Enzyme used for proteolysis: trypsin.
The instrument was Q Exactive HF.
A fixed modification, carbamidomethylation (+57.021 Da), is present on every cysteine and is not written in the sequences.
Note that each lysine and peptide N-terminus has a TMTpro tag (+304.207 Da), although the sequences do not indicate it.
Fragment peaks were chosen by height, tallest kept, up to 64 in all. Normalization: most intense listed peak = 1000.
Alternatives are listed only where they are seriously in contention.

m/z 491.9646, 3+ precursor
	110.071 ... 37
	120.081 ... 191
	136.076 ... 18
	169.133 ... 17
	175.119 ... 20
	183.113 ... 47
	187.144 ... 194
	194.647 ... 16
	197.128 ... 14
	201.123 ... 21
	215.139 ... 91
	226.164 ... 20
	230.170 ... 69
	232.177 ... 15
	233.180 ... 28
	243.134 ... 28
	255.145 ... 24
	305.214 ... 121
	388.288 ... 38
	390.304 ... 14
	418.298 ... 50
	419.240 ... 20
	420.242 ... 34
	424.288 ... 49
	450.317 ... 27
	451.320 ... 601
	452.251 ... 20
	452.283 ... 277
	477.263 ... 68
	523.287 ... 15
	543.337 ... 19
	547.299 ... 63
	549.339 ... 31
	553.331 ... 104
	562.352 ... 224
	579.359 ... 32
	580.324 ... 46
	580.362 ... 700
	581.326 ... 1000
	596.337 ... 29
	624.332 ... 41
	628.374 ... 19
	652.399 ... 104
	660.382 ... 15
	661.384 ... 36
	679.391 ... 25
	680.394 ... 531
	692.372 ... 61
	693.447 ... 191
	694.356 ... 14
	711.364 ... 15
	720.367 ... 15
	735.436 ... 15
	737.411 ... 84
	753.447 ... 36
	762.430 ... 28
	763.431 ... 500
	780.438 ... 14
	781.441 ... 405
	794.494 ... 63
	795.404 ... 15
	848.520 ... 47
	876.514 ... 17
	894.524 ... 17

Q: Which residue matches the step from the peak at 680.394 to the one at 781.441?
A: Spacing 101.047 -> threonine (T), residue mass 101.048.

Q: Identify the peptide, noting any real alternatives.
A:
1. FEVTLEK [0.99]

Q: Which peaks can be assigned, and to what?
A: 120.081 -> imm. F, 183.113 -> int(VT-H2O), 187.144 -> int(TL-CO), 197.128 -> int(TL-H2O), 201.123 -> int(VT), 215.139 -> int(TL), 226.164 -> y1²⁺, 243.134 -> int(LE), 305.214 -> cleaved tag, 424.288 -> a1, 451.320 -> y1, 452.283 -> b1, 553.331 -> a2, 562.352 -> y2-H2O, 580.362 -> y2, 581.326 -> b2, 652.399 -> a3, 680.394 -> b3, 693.447 -> y3, 753.447 -> a4, 763.431 -> b4-H2O, 781.441 -> b4, 794.494 -> y4, 876.514 -> b5-H2O, 894.524 -> b5

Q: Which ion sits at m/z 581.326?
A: That peak, m/z 581.326, is b2: the first 2 residues (FE), charge 1+.